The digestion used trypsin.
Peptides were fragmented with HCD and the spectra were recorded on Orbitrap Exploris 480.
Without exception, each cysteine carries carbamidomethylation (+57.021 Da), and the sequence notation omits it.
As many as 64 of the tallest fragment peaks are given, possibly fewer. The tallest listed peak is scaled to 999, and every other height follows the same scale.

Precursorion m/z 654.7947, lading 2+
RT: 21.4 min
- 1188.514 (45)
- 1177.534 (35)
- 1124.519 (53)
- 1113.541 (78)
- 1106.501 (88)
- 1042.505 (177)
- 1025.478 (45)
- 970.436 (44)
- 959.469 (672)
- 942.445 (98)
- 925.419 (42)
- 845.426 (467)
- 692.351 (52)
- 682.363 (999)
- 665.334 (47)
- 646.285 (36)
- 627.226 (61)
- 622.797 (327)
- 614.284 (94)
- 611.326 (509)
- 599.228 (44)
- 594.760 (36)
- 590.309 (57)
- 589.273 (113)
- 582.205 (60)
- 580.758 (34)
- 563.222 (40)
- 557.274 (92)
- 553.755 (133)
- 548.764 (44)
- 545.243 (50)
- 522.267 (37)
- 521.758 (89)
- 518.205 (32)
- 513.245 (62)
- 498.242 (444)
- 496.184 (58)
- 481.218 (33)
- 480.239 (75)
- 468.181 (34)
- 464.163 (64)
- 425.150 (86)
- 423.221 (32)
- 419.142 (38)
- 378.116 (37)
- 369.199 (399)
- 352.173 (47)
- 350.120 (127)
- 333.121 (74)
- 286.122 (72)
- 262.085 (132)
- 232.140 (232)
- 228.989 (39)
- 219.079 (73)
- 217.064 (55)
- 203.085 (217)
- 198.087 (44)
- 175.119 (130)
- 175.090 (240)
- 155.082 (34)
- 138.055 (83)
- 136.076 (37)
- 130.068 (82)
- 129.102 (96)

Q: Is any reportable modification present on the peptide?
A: Yes. Present: oxidation on M3.

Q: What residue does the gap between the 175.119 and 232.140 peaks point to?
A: The gap equals 57.021 and corresponds to glycine (G), which has a residue mass of 57.021.

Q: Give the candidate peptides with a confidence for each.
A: MAM(ox)NYAIEHGR
Estimated confidence: almost certain, 99%

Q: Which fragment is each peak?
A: y6 682.363, y8 959.469, y5 611.326, y7 845.426, y4 498.242, y3 369.199, precursor-CH4SO++ 622.797, a2 175.090, y2 232.140, b2 203.085, y9-CH4SO 1042.505, y9++ 553.755, int. M(ox)N 262.085, y1 175.119, b3 350.120, y10++ 589.273, y8-NH3 942.445, y10-CH4SO++ 557.274, y9-CH4SO++ 521.758, y9 1106.501, int. M(ox)NY 425.150, y10-CH4SO 1113.541, y8++ 480.239, int. AM(ox)N 333.121, int. AM(ox) 219.079, b3-CH4SO 286.122, b4 464.163, b5 627.226, int. AM(ox)NY 496.184, y9-NH3++ 545.243, y3-NH3 352.173, y6-NH3 665.334, a5 599.228, imm(Y) 136.076, precursor-NH3++ 646.285, y10 1177.534, y10-NH3++ 580.758, y4-NH3 481.218, y7++ 423.221